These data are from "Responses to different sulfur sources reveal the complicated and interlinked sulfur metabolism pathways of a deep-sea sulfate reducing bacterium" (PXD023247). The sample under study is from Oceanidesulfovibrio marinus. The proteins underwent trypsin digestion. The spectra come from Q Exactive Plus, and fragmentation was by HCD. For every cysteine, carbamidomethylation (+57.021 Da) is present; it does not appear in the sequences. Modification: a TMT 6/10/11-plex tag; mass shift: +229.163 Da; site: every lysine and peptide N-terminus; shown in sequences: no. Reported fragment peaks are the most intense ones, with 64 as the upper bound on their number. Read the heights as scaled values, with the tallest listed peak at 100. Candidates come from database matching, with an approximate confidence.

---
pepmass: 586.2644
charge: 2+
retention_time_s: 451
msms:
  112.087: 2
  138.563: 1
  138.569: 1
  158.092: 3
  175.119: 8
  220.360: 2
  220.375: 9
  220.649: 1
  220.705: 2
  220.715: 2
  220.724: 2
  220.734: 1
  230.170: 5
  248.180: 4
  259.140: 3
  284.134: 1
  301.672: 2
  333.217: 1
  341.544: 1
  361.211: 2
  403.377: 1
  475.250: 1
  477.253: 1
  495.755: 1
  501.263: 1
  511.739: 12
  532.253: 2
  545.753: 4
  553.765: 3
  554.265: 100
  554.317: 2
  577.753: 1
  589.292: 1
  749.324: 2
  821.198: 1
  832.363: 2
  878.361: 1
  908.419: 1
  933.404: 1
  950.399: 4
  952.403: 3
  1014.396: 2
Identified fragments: 112.09 immonium R-NH3, 158.09 y1-NH3, 175.12 y1, 230.17 intact tag, 259.14 y2-NH3, 333.22 a1, 361.21 b1, 475.25 b2, 554.27 p-CH4SO^2+, 577.75 p-NH3^2+, 589.29 b3, 749.32 b4, 832.36 b5-CH4SO, 878.36 b5-H2O, 933.40 b6-CH4SO
Peptide: MNNCM[Oxidation]TR, strong
Modified residues: oxidation on M5
Formula: C41[13C]4H79N14[15N]O15S3
Order not fixed by the main ion series: M5-T6